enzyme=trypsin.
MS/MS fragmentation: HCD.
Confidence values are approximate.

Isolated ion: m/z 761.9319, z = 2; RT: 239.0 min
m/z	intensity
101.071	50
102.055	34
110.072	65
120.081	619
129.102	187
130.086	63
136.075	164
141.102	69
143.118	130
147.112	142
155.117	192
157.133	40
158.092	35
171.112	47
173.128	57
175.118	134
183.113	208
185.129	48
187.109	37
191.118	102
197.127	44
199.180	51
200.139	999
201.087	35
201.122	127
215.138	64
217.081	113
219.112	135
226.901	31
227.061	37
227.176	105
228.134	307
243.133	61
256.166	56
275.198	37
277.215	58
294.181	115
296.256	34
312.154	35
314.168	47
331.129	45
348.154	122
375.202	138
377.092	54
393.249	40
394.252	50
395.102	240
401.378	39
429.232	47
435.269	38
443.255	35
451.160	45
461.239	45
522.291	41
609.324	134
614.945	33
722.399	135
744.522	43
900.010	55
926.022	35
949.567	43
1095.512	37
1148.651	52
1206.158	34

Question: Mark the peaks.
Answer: y1 +K = 147.11, y2 +F = 294.18, y3 +V = 393.25, y4 +E = 522.29, y5 +S = 609.32, y10 = 1148.65, b2 +NI = 228.13, b3 +F = 375.20, y1-H2O = 129.10, y1-NH3 = 130.09, a2 = 200.14, int. IS-CO = 173.13, int. IS-H2O = 183.11, int. FA-CO = 191.12, int. LI-CO = 199.18, int. AE = 201.09, int. IS = 201.12, int. EL-CO = 215.14, int. SE = 217.08, int. FA = 219.11, int. LI = 227.18, int. EL = 243.13, int. AEL = 314.17, int. FAE = 348.15, int. ISEV = 429.23, int. IFAE = 461.24, E immonium = 102.06, F immonium = 120.08

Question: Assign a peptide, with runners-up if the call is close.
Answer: NIFAELIISEVFK
Probability correct: 0.99

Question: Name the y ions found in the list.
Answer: y1, y2, y3, y4, y5 and y10.

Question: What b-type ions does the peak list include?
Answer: b2 and b3.

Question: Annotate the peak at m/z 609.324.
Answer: That's y5 at m/z 609.324, in other words the last 5 residues (SEVFK), charge 1+.

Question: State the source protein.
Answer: Protein mono-ADP-ribosyltransferase PARP14 (PARP14, Q460N5), residues 1142 to 1154.